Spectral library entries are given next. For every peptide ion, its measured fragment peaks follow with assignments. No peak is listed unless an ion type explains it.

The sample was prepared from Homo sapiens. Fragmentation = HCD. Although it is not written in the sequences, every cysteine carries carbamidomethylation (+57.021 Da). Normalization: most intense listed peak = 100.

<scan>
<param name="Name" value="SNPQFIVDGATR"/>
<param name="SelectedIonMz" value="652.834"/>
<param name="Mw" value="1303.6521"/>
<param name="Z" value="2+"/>
<mz_values>1103.5870 1006.5344 989.5093 988.5217 878.4755 731.4053 714.3787 618.3213 574.2575 557.2333 552.2976 543.7839 519.2526 502.2278 494.7647 486.2722 427.1929 410.1676 404.2257 387.2003 373.1875 299.1356 282.1080 276.1672 276.1348 261.1605 259.1399 248.1385 233.1650 226.1188 213.1599 202.0824 198.1239 185.1650 185.0561 175.1192 174.0876 158.0925 129.0660 120.0813 112.0873 101.0715</mz_values>
<intensity_values>18 16 11 2 100 58 2 55 3 3 22 11 25 3 8 8 3 10 73 2 29 5 6 3 3 2 4 2 3 96 2 17 18 2 7 16 3 3 3 7 2 6</intensity_values>
<annotation>"y10" "y9" "y9-17" "y9-18" "y8" "y7" "y7-17" "y6" "b5" "b5-17" "y10^2+" "y10-17^2+" "y5" "y5-17" "y9-18^2+" "PQFI internal" "b4" "b4-17" "y4" "y4-17" "PQF internal" "b3" "b3-17" "y2" "QF internal" "FI internal" "y2-17" "QF-28 internal" "FI-28 internal" "PQ internal" "IV internal" "b2" "PQ-28 internal" "IV-28 internal" "b2-17" "y1" "a2" "y1-17" "GA internal" "imm F" "imm R-17" "imm Q"</annotation>
</scan>
Est. probability: 99%

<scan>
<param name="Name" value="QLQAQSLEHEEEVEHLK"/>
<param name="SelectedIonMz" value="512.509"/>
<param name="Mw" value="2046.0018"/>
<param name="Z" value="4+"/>
<mz_values>1149.5488 1012.4965 883.4430 795.3768 739.8597 731.3411 730.8481 703.3234 696.3433 639.8073 638.3086 630.7941 625.3632 575.2794 526.2985 423.2349 397.2557 396.1495 380.1931 370.2075 353.1793 352.1973 313.1899 260.1972 242.1490 225.1229 224.1390 214.1558 147.1126 130.0862 129.1023 110.0714 102.0551 101.0712</mz_values>
<intensity_values>7 26 15 40 83 7 6 6 26 24 6 19 20 47 31 18 28 6 12 15 33 36 6 33 18 29 27 30 38 27 36 100 35 67</intensity_values>
<annotation>"y9" "y8" "y7" "y13-17^2+" "y12^2+" "y12-17^2+" "y12-18^2+" "b12-17^2+" "y11^2+" "y10^2+" "b11-18^2+" "y10-18^2+" "y5" "y9^2+" "y4" "b4-18" "y3" "EHE internal" "LEH internal" "b3" "b3-17" "b3-18" "y5^2+" "y2" "b2" "b2-17" "b2-18" "a2" "y1" "y1-17" "y1-18" "imm H" "imm E" "a1"</annotation>
</scan>
Est. probability: 99%

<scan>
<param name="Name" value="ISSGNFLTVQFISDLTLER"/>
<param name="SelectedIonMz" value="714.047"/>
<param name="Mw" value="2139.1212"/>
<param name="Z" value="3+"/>
<mz_values>1093.5861 946.5206 833.4365 746.4026 631.3774 606.2887 589.2615 518.2947 442.1904 417.2457 406.1716 400.2201 375.2023 346.1356 316.1503 304.1629 298.1394 287.1348 259.1034 201.1235 183.1129 175.1189 173.1285 158.0925</mz_values>
<intensity_values>13 14 45 19 62 5 8 21 4 12 9 5 8 11 12 12 4 12 12 32 13 100 33 28</intensity_values>
<annotation>"y9" "y8" "y7" "y6" "y5" "b6" "b6-17" "y4" "b5-17" "y3" "SGNF internal" "y3-17" "NFL internal" "SSGN internal" "ISD internal" "y2" "ISD-18 internal" "y2-17" "SGN internal" "b2" "b2-18" "y1" "a2" "y1-17"</annotation>
</scan>
Est. probability: 99%